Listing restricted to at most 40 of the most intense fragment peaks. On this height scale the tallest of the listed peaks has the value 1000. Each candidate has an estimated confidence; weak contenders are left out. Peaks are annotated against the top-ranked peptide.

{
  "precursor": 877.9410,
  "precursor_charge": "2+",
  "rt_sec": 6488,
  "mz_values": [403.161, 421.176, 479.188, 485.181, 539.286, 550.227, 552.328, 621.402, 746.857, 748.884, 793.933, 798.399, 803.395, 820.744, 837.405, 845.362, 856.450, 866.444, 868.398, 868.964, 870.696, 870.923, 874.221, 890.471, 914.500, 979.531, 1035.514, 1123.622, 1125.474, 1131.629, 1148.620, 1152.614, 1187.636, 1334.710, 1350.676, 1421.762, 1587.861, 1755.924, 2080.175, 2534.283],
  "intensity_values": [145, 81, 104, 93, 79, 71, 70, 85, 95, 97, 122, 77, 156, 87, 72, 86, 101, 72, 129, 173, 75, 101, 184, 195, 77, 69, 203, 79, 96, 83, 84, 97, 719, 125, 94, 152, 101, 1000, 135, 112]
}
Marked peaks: 890.47: y7, 1187.64: y10 +PSI, 1334.71: y11 +F, 1421.76: y12 +S, 421.18: b4, 403.16: b4-H2O, 550.23: b5-H2O
Best candidate: DFASFPSINLQQM[Oxidation]LK
Conf.: highly likely, 90%
Also possible: -
Elemental formula: C79H123N19O24S
Calculated monoisotopic mass: 1753.8709 Da
Explained intensity: 26%
Organism: Homo sapiens
Neutral mass: 1753.867 Da
Order taken from the database: D1-A3, P6-I8, N9-K15

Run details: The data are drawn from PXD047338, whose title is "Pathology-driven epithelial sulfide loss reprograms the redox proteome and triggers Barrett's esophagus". Organism of origin: Homo sapiens. Conditions of this sample: material: esophageal biopsy. Proteolytic enzyme: trypsin. Data acquired on timsTOF Pro 2.